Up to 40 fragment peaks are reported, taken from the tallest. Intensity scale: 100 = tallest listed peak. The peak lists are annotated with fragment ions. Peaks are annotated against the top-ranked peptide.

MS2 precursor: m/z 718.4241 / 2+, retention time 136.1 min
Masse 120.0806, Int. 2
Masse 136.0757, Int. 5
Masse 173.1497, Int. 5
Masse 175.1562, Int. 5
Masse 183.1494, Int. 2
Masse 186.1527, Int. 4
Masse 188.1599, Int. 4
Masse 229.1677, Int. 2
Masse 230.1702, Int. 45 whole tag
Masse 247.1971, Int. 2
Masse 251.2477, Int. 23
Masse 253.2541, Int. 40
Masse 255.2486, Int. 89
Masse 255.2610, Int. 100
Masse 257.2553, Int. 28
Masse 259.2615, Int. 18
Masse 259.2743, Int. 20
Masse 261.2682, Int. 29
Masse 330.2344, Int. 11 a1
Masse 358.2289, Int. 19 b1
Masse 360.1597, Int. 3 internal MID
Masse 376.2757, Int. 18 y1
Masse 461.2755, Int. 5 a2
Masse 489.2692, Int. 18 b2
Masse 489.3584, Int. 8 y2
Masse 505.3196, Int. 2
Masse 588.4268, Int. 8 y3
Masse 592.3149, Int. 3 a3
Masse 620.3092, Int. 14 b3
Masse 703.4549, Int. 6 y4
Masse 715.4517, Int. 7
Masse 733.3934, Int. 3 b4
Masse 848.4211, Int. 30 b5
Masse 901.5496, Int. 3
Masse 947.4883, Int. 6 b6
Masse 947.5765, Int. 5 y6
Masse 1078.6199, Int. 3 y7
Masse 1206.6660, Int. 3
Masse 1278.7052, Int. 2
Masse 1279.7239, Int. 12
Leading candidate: [TMT6plex]-QMMIDVLK[TMT6plex] - 0.99
Modified residues: a TMT 6/10/11-plex tag on the N-terminus and a TMT 6/10/11-plex tag on K8
Calculated mass: 1434.8344 Da
Explained intensity: 34%
Bonds covered: 7 of 7
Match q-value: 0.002
Protein: Uncharacterized protein (MGAL_10B055462, A0A8B6GZE3)
Precursor neutral mass: 1434.834 Da

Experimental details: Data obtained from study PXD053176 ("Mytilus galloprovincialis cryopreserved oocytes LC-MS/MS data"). Biological source: Mytilus galloprovincialis. Sample details: material: oocytes; multiplexed conditions: seawater control, DMSO 1.5 M, ethylene glycol 1.5 M, each cryoprotectant with flash freezing or monitored slow freezing; fraction: 6. The digestion used trypsin. Mass spectrometer: LTQ Orbitrap Elite.